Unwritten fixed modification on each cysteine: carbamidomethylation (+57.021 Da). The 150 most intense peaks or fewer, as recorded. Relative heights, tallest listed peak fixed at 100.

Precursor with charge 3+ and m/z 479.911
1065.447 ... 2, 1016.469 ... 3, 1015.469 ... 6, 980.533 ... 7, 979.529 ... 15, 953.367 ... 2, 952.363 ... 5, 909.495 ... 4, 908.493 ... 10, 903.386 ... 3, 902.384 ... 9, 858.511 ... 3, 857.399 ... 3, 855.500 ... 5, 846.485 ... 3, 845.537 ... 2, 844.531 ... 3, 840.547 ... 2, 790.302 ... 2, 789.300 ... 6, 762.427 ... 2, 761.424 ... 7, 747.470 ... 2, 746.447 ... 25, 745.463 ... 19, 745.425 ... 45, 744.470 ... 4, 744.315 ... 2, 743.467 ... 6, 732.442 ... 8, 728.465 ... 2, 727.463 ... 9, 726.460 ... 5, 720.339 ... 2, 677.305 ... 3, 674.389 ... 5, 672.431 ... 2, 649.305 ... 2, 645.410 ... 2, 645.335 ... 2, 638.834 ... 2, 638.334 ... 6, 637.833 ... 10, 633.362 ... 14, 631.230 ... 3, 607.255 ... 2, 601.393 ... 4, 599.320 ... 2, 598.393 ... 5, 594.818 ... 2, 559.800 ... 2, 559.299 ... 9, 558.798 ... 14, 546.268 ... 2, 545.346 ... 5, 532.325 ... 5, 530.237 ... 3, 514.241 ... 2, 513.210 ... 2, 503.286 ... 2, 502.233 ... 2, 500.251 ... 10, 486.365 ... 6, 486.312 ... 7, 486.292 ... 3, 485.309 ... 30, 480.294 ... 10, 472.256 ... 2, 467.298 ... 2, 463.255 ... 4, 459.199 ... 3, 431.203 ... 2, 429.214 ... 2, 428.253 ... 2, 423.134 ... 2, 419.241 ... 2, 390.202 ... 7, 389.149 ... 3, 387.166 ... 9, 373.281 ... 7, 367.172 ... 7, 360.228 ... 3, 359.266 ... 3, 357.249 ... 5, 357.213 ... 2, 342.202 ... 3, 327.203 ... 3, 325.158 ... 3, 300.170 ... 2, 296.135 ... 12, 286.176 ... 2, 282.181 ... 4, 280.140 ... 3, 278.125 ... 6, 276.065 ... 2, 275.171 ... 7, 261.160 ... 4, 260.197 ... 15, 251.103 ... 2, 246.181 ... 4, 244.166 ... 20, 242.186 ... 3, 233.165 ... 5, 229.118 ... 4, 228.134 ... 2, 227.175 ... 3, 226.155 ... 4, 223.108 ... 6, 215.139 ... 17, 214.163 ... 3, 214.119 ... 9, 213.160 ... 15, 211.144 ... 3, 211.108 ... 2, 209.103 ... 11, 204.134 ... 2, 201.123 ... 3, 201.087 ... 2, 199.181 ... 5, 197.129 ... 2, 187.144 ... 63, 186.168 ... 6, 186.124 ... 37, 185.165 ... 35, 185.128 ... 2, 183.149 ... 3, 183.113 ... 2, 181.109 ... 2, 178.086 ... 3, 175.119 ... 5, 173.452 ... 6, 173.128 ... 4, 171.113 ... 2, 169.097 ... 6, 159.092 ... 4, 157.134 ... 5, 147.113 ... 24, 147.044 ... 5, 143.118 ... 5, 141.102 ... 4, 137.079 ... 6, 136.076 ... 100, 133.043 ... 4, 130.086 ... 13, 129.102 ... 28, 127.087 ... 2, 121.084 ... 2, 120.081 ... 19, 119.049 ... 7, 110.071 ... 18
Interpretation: YSAHAFCDLLLK
Reliability: 99%
Formula: C66H100N16O18S
Bond coverage: 11 of 11
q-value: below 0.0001
Protein: CheY-P phosphatase CheC (cheC, A0AA86AQD6)
Protein positions: 88-99
Taxon: Sulfurospirillum multivorans
Observed mass: 1436.711 Da
Peaks accounted for: 147.11: y1 +K; 260.20: y2 +L; 373.28: y3 +L; 187.14: y3(2+); 486.37: y4 +L; 601.39: y5 +D; 761.42: y6 +C; 908.49: y7 +F; 979.53: y8 +A; 558.80: y9(2+) +H; 637.83: y11(2+) +SA; 251.10: b2 +YS; 459.20: b4 +AH; 530.24: b5 +A; 677.31: b6 +F; 952.36: b8 +CD; 1065.45: b9 +L; 129.10: y1-H2O; 130.09: y1-NH3; 242.19: y2-H2O; 223.11: a2; 431.20: a4; 649.31: a6; 278.13: internal SAH-H2O; 280.14: internal AHA; 296.14: internal SAH; 342.20: internal DLL; 367.17: internal SAHA; 389.15: internal CDL; 423.13: internal FCD; 502.23: internal CDLL; 110.07: immonium H; 120.08: immonium F; 133.04: immonium C(cam); 136.08: immonium Y; 121.08: immonium F 13C; 137.08: immonium Y 13C; 559.30: y9(2+) 13C; 559.80: y9(2+) 13C2; 638.33: y11(2+) 13C; 638.83: y11(2+) 13C2; 762.43: y6 13C; 909.50: y7 13C; 953.37: b8 13C; 980.53: y8 13C
Probable second peptide in the scan: IVFIPIAGK (2+), giving 204.13: y2; 213.16: b2; 275.17: y3; 360.23: b3; 485.31: y5; 598.39: y6; 745.46: y7; 844.53: y8

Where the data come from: Species listed for the study: Sulfurospirillum multivorans and Sulfurospirillum cavolei NBRC 109482. Proteolysis was carried out with trypsin. Setup: Orbitrap Fusion, HCD.